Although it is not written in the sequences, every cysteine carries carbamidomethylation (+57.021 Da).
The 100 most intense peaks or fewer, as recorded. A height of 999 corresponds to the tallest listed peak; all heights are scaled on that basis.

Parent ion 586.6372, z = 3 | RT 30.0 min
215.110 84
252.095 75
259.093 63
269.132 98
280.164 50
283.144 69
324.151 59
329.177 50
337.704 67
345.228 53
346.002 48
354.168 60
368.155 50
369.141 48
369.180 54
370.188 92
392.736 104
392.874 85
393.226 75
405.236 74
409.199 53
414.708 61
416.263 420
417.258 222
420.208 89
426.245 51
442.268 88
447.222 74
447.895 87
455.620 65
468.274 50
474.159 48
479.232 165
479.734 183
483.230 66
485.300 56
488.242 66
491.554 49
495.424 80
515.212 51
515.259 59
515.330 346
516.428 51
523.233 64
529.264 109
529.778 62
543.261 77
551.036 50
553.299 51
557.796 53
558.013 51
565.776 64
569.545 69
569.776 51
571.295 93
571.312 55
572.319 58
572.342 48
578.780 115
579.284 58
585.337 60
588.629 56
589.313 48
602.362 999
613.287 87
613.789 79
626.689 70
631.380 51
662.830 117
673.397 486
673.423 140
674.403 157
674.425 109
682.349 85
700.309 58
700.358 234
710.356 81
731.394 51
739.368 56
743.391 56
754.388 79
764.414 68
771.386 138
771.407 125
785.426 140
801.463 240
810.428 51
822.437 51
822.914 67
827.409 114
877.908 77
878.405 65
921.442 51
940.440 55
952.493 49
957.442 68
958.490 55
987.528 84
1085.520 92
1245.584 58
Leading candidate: EKALEEAGEQASVALGR (0.99)
Calculated mass: 1756.8955 Da
Mass error: -3.3 ppm
Share of listed intensity explained: 51%
From protein: Uncharacterized protein (CCNA_03357, A0A0H3CD23)
Position in protein: 77-93
Species: Caulobacter vibrioides
Order taken from the database: E1-A3, L15-R17
Annotation: y2-NH3 = 215.11, int. EE = 259.09, b3 = 329.18, y3 = 345.23, b8++ = 414.71, y4 = 416.26, b4 = 442.27, b9++ = 479.23, b9++ isotope = 479.73, y5 = 515.33, y11++ = 529.78, b10++ = 543.26, b5-H2O = 553.30, b11-H2O++ = 569.78, b5 = 571.31, b11++ = 578.78, b11++ isotope = 579.28, y6 = 602.36, b12-H2O++ = 613.29, b12-H2O++ isotope = 613.79, b13-H2O++ = 662.83, y7 = 673.40, y7 isotope = 674.40, b6-H2O = 682.35, b6 = 700.36, a7 = 743.39, b7 = 771.39, y8 = 801.46, b9-NH3 = 940.44, b9 = 957.44, y10 = 987.53, b10 = 1085.52

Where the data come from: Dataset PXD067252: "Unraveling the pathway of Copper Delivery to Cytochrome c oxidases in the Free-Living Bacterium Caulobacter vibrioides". The sample was taken from Caulobacter vibrioides NA1000. The proteins had been digested by trypsin. MS instrument: timsTOF Pro.